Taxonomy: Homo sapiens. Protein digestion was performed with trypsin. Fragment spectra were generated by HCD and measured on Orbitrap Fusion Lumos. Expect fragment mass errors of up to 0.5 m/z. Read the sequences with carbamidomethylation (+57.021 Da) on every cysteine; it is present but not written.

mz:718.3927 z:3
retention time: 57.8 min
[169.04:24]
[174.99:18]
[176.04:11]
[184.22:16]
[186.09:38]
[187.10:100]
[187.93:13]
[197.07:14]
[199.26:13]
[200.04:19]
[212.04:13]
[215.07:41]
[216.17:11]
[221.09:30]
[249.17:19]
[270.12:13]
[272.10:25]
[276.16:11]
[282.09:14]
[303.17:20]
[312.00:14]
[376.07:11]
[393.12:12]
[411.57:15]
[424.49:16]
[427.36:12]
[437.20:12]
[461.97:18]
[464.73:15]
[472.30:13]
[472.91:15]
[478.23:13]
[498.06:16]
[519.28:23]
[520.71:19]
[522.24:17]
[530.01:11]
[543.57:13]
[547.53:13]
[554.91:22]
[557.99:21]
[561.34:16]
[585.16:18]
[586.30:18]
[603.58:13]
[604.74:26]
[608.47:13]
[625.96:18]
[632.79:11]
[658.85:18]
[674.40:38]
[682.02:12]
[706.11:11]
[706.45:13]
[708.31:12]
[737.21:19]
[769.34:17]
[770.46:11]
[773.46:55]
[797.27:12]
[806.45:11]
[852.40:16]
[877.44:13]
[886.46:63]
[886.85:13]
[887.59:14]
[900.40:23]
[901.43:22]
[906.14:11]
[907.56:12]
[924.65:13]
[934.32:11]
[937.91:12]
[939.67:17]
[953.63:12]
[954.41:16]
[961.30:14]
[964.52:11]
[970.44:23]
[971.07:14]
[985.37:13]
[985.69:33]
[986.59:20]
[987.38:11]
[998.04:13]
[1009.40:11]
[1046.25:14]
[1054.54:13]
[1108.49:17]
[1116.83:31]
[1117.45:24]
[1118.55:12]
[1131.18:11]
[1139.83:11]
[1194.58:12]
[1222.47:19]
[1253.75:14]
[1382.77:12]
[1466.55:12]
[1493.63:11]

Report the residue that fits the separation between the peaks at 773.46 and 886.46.
A difference of 113.00 is observed; it matches leucine or isoleucine (L/I), residue mass 113.08.

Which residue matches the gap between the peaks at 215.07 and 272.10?
For a gap of 57.03, the match is glycine (G), with residue mass 57.02.

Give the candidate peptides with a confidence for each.
TLGKLEEEHMVIVIVRDTA
How sure: near certain

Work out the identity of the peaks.
187.10 a2, 197.07 b2-H2O, 215.07 b2, 272.10 b3, 519.28 b9++, 561.34 y5, 674.40 y6, 773.46 y7, 877.44 y15++, 886.46 y8, 900.40 b8, 924.65 b16++, 985.69 y9, 986.59 y9 13C, 1253.75 y11, 1382.77 y12

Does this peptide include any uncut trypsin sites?
2, located after K4 and R16.

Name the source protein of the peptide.
Putative RNA-binding protein 15B (RBM15B, Q8NDT2), residues 872 to 890.